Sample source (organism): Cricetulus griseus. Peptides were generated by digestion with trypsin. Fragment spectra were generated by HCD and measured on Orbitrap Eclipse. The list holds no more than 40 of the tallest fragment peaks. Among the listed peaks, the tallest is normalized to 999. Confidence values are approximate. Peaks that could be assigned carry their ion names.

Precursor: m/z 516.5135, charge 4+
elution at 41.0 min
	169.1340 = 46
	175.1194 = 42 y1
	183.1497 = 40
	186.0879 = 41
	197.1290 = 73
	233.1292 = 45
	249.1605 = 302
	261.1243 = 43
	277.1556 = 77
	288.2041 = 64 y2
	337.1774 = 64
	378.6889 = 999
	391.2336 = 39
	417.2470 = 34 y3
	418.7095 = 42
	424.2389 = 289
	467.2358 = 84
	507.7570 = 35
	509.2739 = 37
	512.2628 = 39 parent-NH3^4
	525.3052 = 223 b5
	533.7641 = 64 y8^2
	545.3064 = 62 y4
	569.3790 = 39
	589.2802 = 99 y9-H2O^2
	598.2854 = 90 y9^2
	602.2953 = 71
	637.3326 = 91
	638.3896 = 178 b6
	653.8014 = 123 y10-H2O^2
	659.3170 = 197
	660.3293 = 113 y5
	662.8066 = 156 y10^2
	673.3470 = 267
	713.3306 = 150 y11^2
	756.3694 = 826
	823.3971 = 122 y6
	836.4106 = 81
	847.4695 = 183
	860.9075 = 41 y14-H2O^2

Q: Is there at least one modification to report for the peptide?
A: No modifications to list.

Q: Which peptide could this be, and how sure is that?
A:
- KPVAELTEEDKYDQELR (confident, 99%)

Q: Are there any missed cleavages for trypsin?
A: Number missed: 1, directly after K11.

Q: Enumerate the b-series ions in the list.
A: b5 and b6.

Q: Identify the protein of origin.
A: Small ribosomal subunit protein uS7m (Mrps7, A0A8C2MSR5), residues 53 to 69.

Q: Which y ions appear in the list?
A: y1, y2, y3, y4, y5, y6, y8, y9, y10 and y11.